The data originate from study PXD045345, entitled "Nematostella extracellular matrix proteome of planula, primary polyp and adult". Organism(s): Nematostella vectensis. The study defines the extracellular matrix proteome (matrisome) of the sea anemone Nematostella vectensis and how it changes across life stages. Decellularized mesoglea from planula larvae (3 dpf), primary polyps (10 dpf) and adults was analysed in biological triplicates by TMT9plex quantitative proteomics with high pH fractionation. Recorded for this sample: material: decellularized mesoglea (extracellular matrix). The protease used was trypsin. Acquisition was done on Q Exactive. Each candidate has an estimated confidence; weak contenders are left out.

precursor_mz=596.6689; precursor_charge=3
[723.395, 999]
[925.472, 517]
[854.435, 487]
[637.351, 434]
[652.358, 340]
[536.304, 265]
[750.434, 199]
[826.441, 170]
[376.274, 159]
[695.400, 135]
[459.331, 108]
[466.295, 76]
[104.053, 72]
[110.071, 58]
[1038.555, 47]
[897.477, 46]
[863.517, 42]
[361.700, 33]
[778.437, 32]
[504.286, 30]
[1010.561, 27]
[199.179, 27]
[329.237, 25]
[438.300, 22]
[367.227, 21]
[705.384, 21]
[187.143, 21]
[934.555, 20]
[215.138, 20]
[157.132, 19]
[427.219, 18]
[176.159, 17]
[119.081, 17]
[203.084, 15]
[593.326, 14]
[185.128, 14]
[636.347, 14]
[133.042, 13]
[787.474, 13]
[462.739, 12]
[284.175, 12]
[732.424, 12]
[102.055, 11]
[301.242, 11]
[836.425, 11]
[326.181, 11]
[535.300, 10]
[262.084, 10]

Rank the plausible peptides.
1) [TMT6plex]-VHEGAMAIITC[Carbamidomethyl]K[TMT6plex]	99%

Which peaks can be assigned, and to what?
y(1) at 376.274 | y(2) at 536.304 | y(3) at 637.351 | y(4) at 750.434 | y(5) at 863.517 | y(6) at 934.555 | b(1) at 329.237 | b(2) at 466.295 | b(4) at 652.358 | b(5) at 723.395 | b(6) at 854.435 | b(7) at 925.472 | b(8) at 1038.555 | y(4)-18 at 732.424 | b(5)-18 at 705.384 | b(6)-18 at 836.425 | a(1) at 301.242 | a(2) at 438.300 | a(5) at 695.400 | a(6) at 826.441 | a(7) at 897.477 | a(8) at 1010.561 | int. AI-28 at 157.132 | int. AI at 185.128 | int. IT-28 at 187.143 | int. AM at 203.084 | int. IT at 215.138 | int. TC[Carbamidomethyl] at 262.084 | immonium E at 102.055 | immonium M at 104.053 | immonium H at 110.071 | immonium C(cam) at 133.042

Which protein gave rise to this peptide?
Perl (perl, A0A0F6QLW1), residues 1271 to 1282.

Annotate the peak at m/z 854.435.
m/z 854.435 is labelled b(6), which refers to the first 6 residues (VHEGAM), charge 1+.

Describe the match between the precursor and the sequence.
The expected m/z is 596.6686, making the error +0.5 ppm.